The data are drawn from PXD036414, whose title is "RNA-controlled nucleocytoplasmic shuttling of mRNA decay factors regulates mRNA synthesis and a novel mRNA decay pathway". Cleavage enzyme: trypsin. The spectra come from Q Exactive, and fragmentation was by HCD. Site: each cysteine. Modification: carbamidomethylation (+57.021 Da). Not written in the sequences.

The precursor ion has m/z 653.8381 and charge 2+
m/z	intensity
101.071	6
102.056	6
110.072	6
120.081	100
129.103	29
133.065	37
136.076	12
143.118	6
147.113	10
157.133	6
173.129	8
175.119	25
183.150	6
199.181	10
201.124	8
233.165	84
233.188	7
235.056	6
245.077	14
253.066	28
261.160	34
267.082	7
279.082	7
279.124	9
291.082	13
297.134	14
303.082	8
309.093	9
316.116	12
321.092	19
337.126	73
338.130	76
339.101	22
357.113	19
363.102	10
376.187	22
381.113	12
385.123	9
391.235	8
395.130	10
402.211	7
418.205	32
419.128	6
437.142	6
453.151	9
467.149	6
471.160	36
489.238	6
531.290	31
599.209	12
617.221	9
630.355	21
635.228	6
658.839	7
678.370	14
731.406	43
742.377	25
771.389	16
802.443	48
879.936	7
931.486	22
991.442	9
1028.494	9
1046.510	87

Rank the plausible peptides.
FLDEATVIGADR (confidence 99%)

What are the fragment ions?
* 102.056 = Imm-E
* 120.081 = Imm-F
* 173.129 = int. TV-28
* 175.119 = y1
* 201.124 = int. TV
* 233.165 = a2
* 245.077 = int. DE
* 261.160 = b2
* 316.116 = int. DEA
* 376.187 = b3
* 418.205 = y4
* 531.290 = y5
* 630.355 = y6
* 731.406 = y7
* 802.443 = y8
* 931.486 = y9
* 1028.494 = y10-18
* 1046.510 = y10